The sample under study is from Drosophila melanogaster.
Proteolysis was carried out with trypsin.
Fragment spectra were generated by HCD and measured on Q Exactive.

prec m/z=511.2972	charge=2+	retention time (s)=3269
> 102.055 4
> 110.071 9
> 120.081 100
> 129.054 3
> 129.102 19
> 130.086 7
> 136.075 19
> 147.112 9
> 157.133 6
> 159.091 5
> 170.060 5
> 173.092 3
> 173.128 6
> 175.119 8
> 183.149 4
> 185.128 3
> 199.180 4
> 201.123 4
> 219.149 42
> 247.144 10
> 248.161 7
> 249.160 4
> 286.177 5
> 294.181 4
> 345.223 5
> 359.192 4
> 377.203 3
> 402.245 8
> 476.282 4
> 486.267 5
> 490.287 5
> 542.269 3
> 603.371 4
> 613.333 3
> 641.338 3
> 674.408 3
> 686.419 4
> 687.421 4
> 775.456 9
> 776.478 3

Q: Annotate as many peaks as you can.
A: immonium E 102.06, immonium F 120.08, y_1-H2O 129.10, y_1-NH3 130.09, y_1 147.11, AL-CO internal 157.13, TA internal 173.09, AL internal 185.13, a_2 219.15, b_2 247.14, y_2 248.16, TAL internal 286.18, y_3-H2O 359.19, y_3 377.20, y_4 490.29, y_5 603.37, y_6 674.41, y_7 775.46

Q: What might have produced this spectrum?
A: VFTALLETK, 90%

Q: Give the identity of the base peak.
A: m/z 120.081, ion immonium F, the immonium ion of phenylalanine.

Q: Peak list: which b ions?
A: b2.

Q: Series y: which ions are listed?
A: y1, y2, y3, y4, y5, y6 and y7.

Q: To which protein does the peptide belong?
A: Fiery mountain, isoform D (fmt, M9PEH8), residues 371 to 379.